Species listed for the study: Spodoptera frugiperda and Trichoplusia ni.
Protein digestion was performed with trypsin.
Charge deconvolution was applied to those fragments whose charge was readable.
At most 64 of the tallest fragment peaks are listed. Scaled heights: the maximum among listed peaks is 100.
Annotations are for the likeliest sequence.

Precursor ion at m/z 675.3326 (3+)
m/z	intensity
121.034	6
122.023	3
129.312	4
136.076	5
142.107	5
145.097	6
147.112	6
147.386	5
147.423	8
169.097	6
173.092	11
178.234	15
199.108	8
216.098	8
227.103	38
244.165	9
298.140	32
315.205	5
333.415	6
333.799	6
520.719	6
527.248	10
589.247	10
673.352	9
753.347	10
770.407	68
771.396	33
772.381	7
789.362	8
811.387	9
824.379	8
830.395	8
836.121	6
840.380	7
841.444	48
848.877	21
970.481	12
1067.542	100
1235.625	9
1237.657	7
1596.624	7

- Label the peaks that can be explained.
  147.112 y1 +K, 244.165 y2 +P, 315.205 y3 +A, 673.352 y7, 770.407 y8 +P, 841.444 y9 +A, 970.481 y10 +E, 1067.542 y11 +P, 1235.625 y13 +PA, 173.092 b2 +TA, 589.247 b6, 789.362 b8 +VT, 145.097 a2, 169.097 PA internal, 199.108 TP internal, 227.103 PE internal, 298.140 APE internal, 527.248 PSAAEA internal

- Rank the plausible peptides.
  1. TAAESEVTPAPEAPSAAEAPK, 99%

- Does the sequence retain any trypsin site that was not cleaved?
  No.

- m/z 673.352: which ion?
  At m/z 673.352 the ion is y7, which denotes the last 7 residues (SAAEAPK), charge 1+.